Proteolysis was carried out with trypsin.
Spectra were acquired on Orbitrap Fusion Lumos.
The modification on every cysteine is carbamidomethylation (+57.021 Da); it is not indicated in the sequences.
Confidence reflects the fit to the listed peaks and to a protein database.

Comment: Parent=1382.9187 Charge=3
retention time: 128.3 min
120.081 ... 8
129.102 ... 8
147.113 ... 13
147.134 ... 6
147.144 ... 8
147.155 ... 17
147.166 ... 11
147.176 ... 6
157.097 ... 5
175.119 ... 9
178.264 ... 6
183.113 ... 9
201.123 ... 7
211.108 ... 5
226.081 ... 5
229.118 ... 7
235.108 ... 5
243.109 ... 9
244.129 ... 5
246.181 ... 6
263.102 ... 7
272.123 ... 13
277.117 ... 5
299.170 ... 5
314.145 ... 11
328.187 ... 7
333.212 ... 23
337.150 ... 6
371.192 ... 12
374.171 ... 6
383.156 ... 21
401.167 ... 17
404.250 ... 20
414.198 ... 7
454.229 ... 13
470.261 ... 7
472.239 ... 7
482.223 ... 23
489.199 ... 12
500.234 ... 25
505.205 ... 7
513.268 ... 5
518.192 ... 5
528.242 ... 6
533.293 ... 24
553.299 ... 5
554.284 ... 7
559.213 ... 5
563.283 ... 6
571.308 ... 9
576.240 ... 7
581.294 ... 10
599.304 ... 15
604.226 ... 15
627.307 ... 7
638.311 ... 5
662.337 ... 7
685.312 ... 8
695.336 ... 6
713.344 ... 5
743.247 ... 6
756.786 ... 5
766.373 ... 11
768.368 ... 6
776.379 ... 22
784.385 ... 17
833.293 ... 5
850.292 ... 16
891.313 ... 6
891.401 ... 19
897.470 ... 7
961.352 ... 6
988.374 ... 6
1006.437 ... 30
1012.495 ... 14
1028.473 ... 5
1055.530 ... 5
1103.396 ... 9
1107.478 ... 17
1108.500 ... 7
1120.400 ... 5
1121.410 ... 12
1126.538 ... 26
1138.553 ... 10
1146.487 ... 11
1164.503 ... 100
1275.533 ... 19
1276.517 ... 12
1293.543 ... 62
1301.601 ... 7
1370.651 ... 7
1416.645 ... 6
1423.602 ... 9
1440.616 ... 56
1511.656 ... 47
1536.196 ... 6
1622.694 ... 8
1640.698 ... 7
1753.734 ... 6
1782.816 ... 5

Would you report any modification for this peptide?
No.

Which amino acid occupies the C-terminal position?
Lysine, symbol K.

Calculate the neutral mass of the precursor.
The m/z less the proton mass (1.00728), all multiplied by 3, is 4145.734 Da.

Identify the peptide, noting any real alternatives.
EVGDVVGGALDNPFEDDMDGVDFNQAFEGTDDNEEASVK
Chance of being right: 99%
Alternatives: none

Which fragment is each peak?
y11 1164.503; y12 1293.543; y13 1440.616; y14 1511.656; y9 1006.437; b12 1126.538; b5 500.234; y5 533.293; y3 333.212; b5-H2O 482.223; y7 776.379; b4-H2O 383.156; y4 404.250; y8 891.401; y12-H2O 1275.533; b9 784.385; b4 401.167; y10 1107.478; PFEDD internal 604.226; b6 599.304; b11 1012.495; y1 147.113; VGD internal 272.123; VGDV internal 371.192; PFED internal 489.199; y12-NH3 1276.517; b9-H2O 766.373; y11-H2O 1146.487; NQA internal 314.145; b6-H2O 581.294; NQ internal 243.109; a6 571.308; imm(F) 120.081; y15-NH3 1622.694; y1-H2O 129.102; ALDN internal 414.198; b2 229.118; a5 472.239; a2 201.123; y6 662.337; b10 897.470; DF internal 263.102; DFNQ internal 505.205; b14 1370.651; b8-H2O 695.336; PFE internal 374.171; y2 246.181; y16 1753.734; b2-H2O 211.108; FE internal 277.117; VG internal 157.097; b7-H2O 638.311; DF-CO internal 235.108; b8 713.344; GGAL internal 299.170